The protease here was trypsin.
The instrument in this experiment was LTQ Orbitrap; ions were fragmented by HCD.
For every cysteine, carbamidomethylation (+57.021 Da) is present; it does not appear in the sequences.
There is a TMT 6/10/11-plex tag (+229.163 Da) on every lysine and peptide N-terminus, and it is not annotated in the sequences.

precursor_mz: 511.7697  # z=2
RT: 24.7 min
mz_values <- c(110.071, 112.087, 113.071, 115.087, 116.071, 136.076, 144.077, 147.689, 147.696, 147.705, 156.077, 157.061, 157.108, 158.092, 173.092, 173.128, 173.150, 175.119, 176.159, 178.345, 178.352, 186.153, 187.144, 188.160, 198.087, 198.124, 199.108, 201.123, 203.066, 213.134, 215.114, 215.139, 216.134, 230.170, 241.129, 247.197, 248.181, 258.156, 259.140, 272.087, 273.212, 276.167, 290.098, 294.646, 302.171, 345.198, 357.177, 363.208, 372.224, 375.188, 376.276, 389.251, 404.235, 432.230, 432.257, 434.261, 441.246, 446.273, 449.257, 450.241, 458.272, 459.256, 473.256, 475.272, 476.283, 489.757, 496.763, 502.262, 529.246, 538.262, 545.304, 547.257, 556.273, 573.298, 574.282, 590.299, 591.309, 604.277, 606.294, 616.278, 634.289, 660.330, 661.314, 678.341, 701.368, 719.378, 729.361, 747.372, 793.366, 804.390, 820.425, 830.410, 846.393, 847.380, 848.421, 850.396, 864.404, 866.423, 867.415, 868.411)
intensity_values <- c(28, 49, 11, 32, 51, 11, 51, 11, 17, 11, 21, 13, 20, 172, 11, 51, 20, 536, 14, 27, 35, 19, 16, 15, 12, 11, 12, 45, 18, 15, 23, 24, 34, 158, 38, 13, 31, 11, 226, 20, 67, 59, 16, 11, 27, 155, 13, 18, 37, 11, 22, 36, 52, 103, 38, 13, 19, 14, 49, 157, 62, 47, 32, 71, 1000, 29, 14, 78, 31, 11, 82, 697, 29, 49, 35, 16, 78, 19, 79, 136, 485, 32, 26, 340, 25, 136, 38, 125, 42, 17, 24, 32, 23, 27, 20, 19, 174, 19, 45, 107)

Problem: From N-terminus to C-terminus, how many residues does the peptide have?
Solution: The peptide is 7 residues long.

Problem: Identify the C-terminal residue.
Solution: The residue is arginine (R).

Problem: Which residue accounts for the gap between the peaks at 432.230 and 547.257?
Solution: The spacing of 115.027 matches asparagine (N) with deamidation, whose residue mass is 115.027.

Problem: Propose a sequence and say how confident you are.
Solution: DSN[Deamidated]SLTR
Certainty: very high, 99%

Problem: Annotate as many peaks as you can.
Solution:
112.09,immonium R-NH3
157.11,y(1)-H2O
158.09,y(1)-NH3
173.13,SL-CO internal
175.12,y(1)
187.14,LT-CO internal
201.12,SL internal
203.07,SN[Deamidated] internal
215.14,LT internal
230.17,tag ion
258.16,y(2)-H2O
259.14,y(2)-NH3
272.09,SN[Deamidated]S-H2O internal
276.17,y(2)
290.10,SN[Deamidated]S internal
302.17,SLT internal
345.20,b(1)
372.22,y(3)-NH3
389.25,y(3)
404.24,a(2)
432.23,b(2)
458.27,y(4)-H2O
459.26,y(4)-NH3
476.28,y(4)
529.25,b(3)-H2O
547.26,b(3)
573.30,y(5)-H2O
574.28,y(5)-NH3
591.31,y(5)
606.29,a(4)
616.28,b(4)-H2O
634.29,b(4)
660.33,y(6)-H2O
661.31,y(6)-NH3
678.34,y(6)
719.38,a(5)
729.36,b(5)-H2O
747.37,b(5)
820.43,a(6)
830.41,b(6)-H2O
848.42,b(6)